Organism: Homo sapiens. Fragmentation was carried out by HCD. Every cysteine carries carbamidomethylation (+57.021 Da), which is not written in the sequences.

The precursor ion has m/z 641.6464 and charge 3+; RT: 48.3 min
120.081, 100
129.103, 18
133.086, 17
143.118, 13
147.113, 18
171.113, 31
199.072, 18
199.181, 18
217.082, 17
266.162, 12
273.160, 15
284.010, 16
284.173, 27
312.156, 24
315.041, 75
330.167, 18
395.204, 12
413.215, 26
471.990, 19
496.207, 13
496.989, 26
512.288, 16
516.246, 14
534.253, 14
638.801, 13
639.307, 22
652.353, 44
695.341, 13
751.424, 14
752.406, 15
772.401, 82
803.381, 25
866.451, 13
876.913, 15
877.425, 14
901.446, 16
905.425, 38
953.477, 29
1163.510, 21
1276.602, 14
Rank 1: IGFSEILDM[+15.9949]EPYVEHK
Match confidence: 99%
PTMs: oxidation on M9 | Theoretical neutral mass: 1921.9132 Da | Precursor mass error: +2.2 ppm | Source protein: Ubiquitin carboxyl-terminal hydrolase 48 (USP48, Q86UV5) | Order not shown by the fragments: S4-E5, D8-M9, P11-Y12
What each peak is:
| m/z | ion |
|---|---|
| 120.08 | F immonium |
| 129.10 | y1-H2O+ |
| 143.12 | a2+ |
| 147.11 | y1+ |
| 171.11 | b2+ |
| 199.07 | internal SE-H2O |
| 217.08 | internal SE |
| 266.16 | y2-H2O+ |
| 284.17 | y2+ |
| 312.16 | internal SEI-H2O |
| 330.17 | internal SEI |
| 395.20 | y3-H2O+ |
| 413.22 | y3+ |
| 512.29 | y4+ |
| 516.25 | b5-H2O+ |
| 534.25 | b5+ |
| 638.80 | y10++ |
| 695.34 | y11++ |
| 772.40 | y6+ |
| 803.38 | y13++ |
| 876.91 | y14++ |
| 901.45 | y7+ |
| 905.43 | y15++ |
| 1163.51 | y9+ |
| 1276.60 | y10+ |